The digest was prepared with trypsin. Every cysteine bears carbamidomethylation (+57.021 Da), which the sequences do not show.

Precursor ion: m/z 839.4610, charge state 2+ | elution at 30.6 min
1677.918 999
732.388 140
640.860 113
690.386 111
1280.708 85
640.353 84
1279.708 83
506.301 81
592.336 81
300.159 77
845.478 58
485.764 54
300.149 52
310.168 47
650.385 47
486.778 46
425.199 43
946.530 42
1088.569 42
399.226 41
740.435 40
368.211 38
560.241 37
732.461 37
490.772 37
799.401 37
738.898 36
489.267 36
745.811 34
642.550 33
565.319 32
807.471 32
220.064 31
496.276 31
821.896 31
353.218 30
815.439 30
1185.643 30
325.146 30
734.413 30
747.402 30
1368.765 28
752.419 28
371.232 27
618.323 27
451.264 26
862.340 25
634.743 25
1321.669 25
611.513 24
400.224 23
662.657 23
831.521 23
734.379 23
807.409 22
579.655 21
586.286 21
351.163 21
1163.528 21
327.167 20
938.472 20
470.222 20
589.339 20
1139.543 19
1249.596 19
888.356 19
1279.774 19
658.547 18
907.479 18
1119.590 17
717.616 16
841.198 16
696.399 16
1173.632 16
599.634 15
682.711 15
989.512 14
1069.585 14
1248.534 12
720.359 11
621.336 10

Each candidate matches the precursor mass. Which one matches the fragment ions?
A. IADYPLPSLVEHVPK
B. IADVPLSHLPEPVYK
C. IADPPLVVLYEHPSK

Pick B, IADVPLSHLPEPVYK.

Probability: 99%
Annotation:
  1677.92 precursor
  732.39 y6
  640.86 y11^2 isotope
  1280.71 y11 isotope
  640.35 y11^2
  1279.71 y11
  506.30 y4
  300.16 b3
  845.48 y7
  946.53 b9
  399.23 b4
  738.90 y13-17^2
  489.27 y4-17
  496.28 b5
  815.44 b8-18
  747.40 y13^2
  1368.77 b13
  371.23 a4
  618.32 y5-17
  451.26 LSHL internal
  586.29 PEPVY internal
  696.40 b7
  1069.59 y9